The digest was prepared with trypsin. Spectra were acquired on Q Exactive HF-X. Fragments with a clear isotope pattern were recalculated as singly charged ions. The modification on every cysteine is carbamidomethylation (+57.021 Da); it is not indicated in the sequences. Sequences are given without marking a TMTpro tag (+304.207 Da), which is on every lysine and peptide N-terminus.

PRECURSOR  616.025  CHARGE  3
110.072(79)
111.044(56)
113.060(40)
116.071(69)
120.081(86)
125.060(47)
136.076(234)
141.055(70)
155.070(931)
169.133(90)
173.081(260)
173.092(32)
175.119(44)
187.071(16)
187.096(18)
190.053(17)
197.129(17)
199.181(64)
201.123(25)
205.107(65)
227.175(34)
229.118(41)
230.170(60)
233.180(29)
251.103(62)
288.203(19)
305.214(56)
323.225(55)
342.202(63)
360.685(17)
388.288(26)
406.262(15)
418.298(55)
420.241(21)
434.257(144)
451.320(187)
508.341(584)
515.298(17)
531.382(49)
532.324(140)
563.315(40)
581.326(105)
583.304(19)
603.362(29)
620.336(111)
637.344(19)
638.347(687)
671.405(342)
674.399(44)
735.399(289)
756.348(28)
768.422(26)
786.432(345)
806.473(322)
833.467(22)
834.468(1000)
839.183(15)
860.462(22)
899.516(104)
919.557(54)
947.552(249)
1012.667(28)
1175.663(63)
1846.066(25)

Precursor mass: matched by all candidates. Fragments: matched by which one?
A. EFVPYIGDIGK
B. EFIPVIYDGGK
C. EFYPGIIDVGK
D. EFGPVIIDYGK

It is D, EFGPVIIDYGK. Looking at matched b and y ions, we get 4 for A, 4 for B, 4 for C and 12 for D.

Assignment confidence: 99%
Peak annotations: 834.47 -> b5, 638.35 -> b3, 508.34 -> y2, 786.43 -> y4, 671.41 -> y3, 806.47 -> a5, 735.40 -> b4, 947.55 -> b6, 136.08 -> immonium Y, 451.32 -> y1, 434.26 -> b1, 620.34 -> b3-H2O, 581.33 -> b2, 899.52 -> y5, 169.13 -> internal PV-CO, 120.08 -> immonium F, 199.18 -> internal II-CO, 1175.66 -> b8, 342.20 -> internal IID, 305.21 -> tag ion, 919.56 -> a6, 229.12 -> internal ID, 563.32 -> b2-H2O, 227.18 -> internal II, 768.42 -> y4-H2O, 1846.07 -> precursor, 201.12 -> internal ID-CO, 197.13 -> internal PV, 406.26 -> a1